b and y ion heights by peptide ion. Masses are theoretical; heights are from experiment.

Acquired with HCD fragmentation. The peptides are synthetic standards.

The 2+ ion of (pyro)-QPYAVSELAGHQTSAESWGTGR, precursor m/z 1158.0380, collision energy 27
• 175.119 (140) y1
• 232.140 (70) y2
• 333.188 (90) y3
• 372.155 (210) b3
• 390.210 (330) y4
• 443.193 (689) b4
• 542.261 (999) b5
• 576.289 (150) y5
• 629.293 (150) b6
• 658.803 (70) y12²⁺
• 663.321 (350) y6
• 722.832 (90) y14²⁺
• 758.336 (100) b7
• 779.374 (90) y15²⁺
• 792.363 (130) y7
• 843.895 (80) y16²⁺
• 863.401 (130) y8
• 871.420 (150) b8
• 887.411 (310) y17²⁺
• 936.945 (160) y18²⁺
• 950.433 (210) y9
• 972.464 (110) y19²⁺
• 1051.480 (350) y10
• 1053.996 (80) y20²⁺
• 1136.537 (350) b11
• 1179.539 (380) y11
• 1264.596 (200) b12
• 1316.598 (290) y12
• 1373.619 (639) y13
• 1444.656 (450) y14
• 1523.713 (90) b15
• 1557.740 (90) y15
• 1773.815 (150) y17

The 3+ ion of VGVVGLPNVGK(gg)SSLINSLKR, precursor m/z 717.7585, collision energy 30
• 157.097 (60) b2
• 175.119 (40) y1
• 256.166 (240) b3
• 303.214 (10) y2
• 355.234 (30) b4
• 412.255 (30) b5
• 503.330 (20) y4
• 525.340 (30) b6
• 617.373 (50) y5
• 658.886 (40) y11²⁺
• 708.420 (50) y12²⁺
• 730.457 (40) y6
• 765.442 (30) y13²⁺
• 813.968 (999) y14²⁺
• 843.541 (20) y7
• 870.510 (90) y15²⁺
• 899.021 (340) y16²⁺
• 930.573 (30) y8
• 948.555 (200) y17²⁺
• 1017.605 (90) y9
• 1026.600 (50) y19²⁺
• 1259.743 (10) y10
• 1316.765 (50) y11

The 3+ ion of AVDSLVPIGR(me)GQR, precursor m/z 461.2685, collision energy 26
• 171.113 (90) b2
• 286.140 (20) b3
• 399.241 (90) y7²⁺
• 448.775 (110) y8²⁺
• 505.317 (80) y9²⁺
• 548.833 (220) y10²⁺
• 606.346 (999) y11²⁺
• 655.881 (10) y12²⁺
• 797.474 (10) y7

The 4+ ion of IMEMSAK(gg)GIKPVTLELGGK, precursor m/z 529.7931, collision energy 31
• 131.081 (20) y3²⁺
• 147.113 (140) y1
• 187.624 (30) y4²⁺
• 204.134 (160) y2
• 245.132 (390) b2
• 261.156 (589) y3
• 308.687 (50) y6²⁺
• 359.211 (40) y7²⁺
• 374.174 (290) b3
• 374.240 (639) y4
• 457.271 (390) y9²⁺
• 503.282 (719) y5
• 505.215 (50) b4
• 508.975 (80) y14³⁺
• 521.319 (280) y10²⁺
• 537.986 (110) y15³⁺
• 581.666 (150) y16³⁺
• 602.315 (20) b10²⁺
• 606.372 (519) y12²⁺
• 616.366 (460) y6
• 619.339 (210) b16³⁺
• 624.680 (70) y17³⁺
• 657.353 (20) b18³⁺
• 663.284 (50) b6
• 668.360 (350) y18³⁺
• 717.414 (460) y7
• 727.440 (310) y13²⁺
• 750.899 (90) b13²⁺
• 762.959 (250) y14²⁺
• 806.475 (999) y15²⁺
• 816.483 (100) y8
• 871.995 (899) y16²⁺
• 905.422 (50) b7
• 913.535 (699) y9
• 928.505 (30) b16²⁺
• 936.517 (320) y17²⁺
• 962.443 (80) b8
• 1041.630 (60) y10
• 1075.527 (60) b9
• 1203.622 (20) b10
• 1211.736 (30) y12

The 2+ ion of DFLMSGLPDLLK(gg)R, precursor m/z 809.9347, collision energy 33
• 175.119 (50) y1
• 263.103 (490) b2
• 376.187 (350) b3
• 417.257 (40) y2
• 428.256 (60) y6²⁺
• 507.227 (40) b4
• 530.341 (30) y3
• 594.259 (10) b5
• 622.345 (10) y10²⁺
• 643.425 (160) y4
• 651.281 (60) b6
• 758.452 (30) y5
• 764.365 (20) b7
• 855.505 (999) y6
• 968.589 (80) y7
• 1025.610 (280) y8
• 1112.642 (470) y9
• 1243.683 (240) y10
• 1356.767 (30) y11

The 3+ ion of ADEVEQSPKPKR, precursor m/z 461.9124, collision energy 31
• 175.119 (450) y1
• 187.071 (729) b2
• 316.114 (210) b3
• 356.727 (310) y6²⁺
• 400.267 (360) y3
• 420.756 (190) y7²⁺
• 485.277 (849) y8²⁺
• 534.812 (999) y9²⁺
• 599.333 (939) y10²⁺
• 625.414 (460) y5
• 656.846 (829) y11²⁺
• 712.446 (330) y6
• 840.505 (200) y7
• 969.548 (190) y8

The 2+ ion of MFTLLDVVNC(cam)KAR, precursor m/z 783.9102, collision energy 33
• 175.119 (60) y1
• 246.156 (60) y2
• 279.116 (330) b2
• 374.251 (40) y3
• 380.164 (500) b3
• 423.734 (40) y7²⁺
• 481.248 (50) y8²⁺
• 493.248 (80) b4
• 534.282 (70) y4
• 537.790 (120) y9²⁺
• 594.332 (90) y10²⁺
• 606.332 (20) b5
• 644.856 (150) y11²⁺
• 648.325 (290) y5
• 718.390 (60) y12²⁺
• 721.359 (40) b6
• 747.393 (440) y6
• 820.427 (20) b7
• 846.461 (420) y7
• 961.488 (999) y8
• 1074.572 (719) y9
• 1187.656 (220) y10
• 1288.704 (260) y11
• 1435.773 (30) y12

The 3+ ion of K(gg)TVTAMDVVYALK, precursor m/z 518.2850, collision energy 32
• 147.113 (200) y1
• 260.197 (270) y2
• 297.186 (50) y5²⁺
• 331.234 (220) y3
• 344.193 (90) b2
• 431.210 (50) b7²⁺
• 443.261 (200) b3
• 494.297 (709) y4
• 544.309 (170) b4
• 593.366 (949) y5
• 615.346 (999) b5
• 692.434 (370) y6
• 746.387 (150) b6
• 807.461 (749) y7
• 861.413 (559) b7
• 938.502 (120) y8
• 960.482 (170) b8
• 1009.539 (50) y9
• 1059.550 (30) b9

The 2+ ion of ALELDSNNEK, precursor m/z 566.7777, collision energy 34
• 147.113 (60) y1
• 185.128 (999) b2
• 276.155 (70) y2
• 314.171 (280) b3
• 353.654 (20) y6²⁺
• 390.198 (180) y3
• 410.196 (10) y7²⁺
• 504.241 (140) y4
• 591.273 (599) y5
• 706.300 (789) y6
• 819.384 (659) y7
• 948.427 (689) y8
• 1061.511 (20) y9

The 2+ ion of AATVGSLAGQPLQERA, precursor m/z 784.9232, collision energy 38
• 143.081 (338) b2
• 244.129 (984) b3
• 246.156 (397) y2
• 343.198 (59) b4
• 375.199 (206) y3
• 400.219 (59) b5
• 485.259 (29) y9²⁺
• 487.251 (44) b6
• 503.257 (176) y4
• 600.335 (15) b7
• 616.341 (44) y5
• 671.372 (29) b8
• 713.394 (999) y6
• 841.453 (118) y7
• 898.474 (970) y8
• 969.511 (838) y9
• 1082.595 (279) y10
• 1169.627 (250) y11
• 1226.649 (823) y12
• 1325.717 (103) y13
• 1426.765 (15) y14

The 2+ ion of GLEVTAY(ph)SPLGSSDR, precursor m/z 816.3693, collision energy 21
• 171.113 (130) b2
• 175.119 (50) y1
• 300.155 (420) b3
• 377.178 (60) y3
• 399.224 (370) b4
• 500.271 (250) b5
• 521.231 (220) y5
• 571.309 (210) b6
• 617.261 (170) y11²⁺
• 666.795 (340) y12²⁺
• 731.368 (420) y7
• 787.859 (250) y14²⁺
• 814.338 (310) b7
• 818.400 (579) y8
• 901.370 (230) b8
• 1061.430 (639) y9
• 1111.507 (160) b10
• 1132.467 (500) y10
• 1168.529 (50) b11
• 1233.515 (999) y11
• 1332.583 (130) y12

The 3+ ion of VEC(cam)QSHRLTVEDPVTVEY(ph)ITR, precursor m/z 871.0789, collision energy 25
• 175.119 (30) y1
• 229.118 (30) b2
• 276.167 (30) y2
• 389.149 (20) b3
• 389.251 (20) y3
• 449.203 (20) b7²⁺
• 505.745 (20) b8²⁺
• 556.269 (130) b9²⁺
• 579.284 (240) y9²⁺
• 605.803 (110) b10²⁺
• 632.280 (40) y4
• 636.797 (40) y10²⁺
• 670.325 (230) b11²⁺
• 727.838 (999) b12²⁺
• 761.323 (100) y5
• 776.365 (90) b13²⁺
• 825.899 (310) b14²⁺
• 860.391 (110) y6
• 876.423 (80) b15²⁺
• 935.969 (50) y15²⁺
• 961.439 (250) y7
• 990.478 (50) b17²⁺
• 1048.015 (40) y17²⁺
• 1157.560 (480) y9
• 1192.059 (30) y19²⁺
• 1210.600 (30) b10
• 1272.587 (90) y10
• 1339.642 (40) b11
• 1401.630 (40) y11
• 1454.669 (70) b12